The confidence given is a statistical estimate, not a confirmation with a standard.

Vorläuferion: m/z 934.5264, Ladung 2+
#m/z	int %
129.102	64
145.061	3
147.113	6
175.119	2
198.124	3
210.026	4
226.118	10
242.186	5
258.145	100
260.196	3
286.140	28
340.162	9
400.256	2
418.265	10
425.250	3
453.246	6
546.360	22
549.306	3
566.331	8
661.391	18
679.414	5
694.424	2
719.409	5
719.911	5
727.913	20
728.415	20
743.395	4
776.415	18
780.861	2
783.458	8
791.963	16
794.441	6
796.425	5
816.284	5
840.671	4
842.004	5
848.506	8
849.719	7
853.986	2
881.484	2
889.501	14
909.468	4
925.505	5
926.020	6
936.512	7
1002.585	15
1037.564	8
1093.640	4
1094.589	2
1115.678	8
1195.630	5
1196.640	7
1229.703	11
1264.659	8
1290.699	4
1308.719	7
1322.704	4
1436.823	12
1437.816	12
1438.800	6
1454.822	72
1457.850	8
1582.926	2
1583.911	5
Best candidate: (cam)-DLKPQNLLIDDKGTIK
Confidence: moderate, 80%
Alternative assignments: D(cam)LKPQNLLIDDKGTIK [very low, 10%]
These differ only in where the modification sits.
Taxon: Homo sapiens; Measured neutral mass: 1867.038 Da
Fragment assignments for the leading candidate: y1-H2O 129.102 | a1 145.061 | y1 147.113 | int(PQ-CO) 198.124 | int(PQ) 226.118 | y2-H2O 242.186 | a2 258.145 | y2 260.196 | b2 286.140 | int(PQN) 340.162 | y4-H2O 400.256 | y4 418.265 | int(PQNL) 453.246 | y5 546.360 | int(PQNLL) 566.331 | y6 661.391 | int(PQNLLI) 679.414 | y13-NH3^2 719.409 | y13-NH3^2 iso1 719.911 | y13^2 727.913 | y13^2 iso1 728.415 | y7 776.415 | y14-NH3^2 783.458 | y14^2 791.963 | b14-NH3^2 796.425 | y15^2 848.506 | y8 889.501 | precursor-NH3^2 926.020 | y9 1002.585 | y10 1115.678 | y11 1229.703 | b11 1322.704 | y13-H2O 1436.823 | y13-NH3 1437.816 | y13 1454.822 | y14 1582.926

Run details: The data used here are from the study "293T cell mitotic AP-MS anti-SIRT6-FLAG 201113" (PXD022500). Sample: Homo sapiens. Experimental condition: strain: HEK293T; material: cells; treatment: paclitaxel (mitotic arrest); time: mitosis; medium: DMEM with 10% fetal bovine serum; extract: anti-FLAG immunoprecipitation, in-gel digest. The proteins underwent trypsin digestion. Precursors were fragmented using HCD; instrument: Q Exactive HF.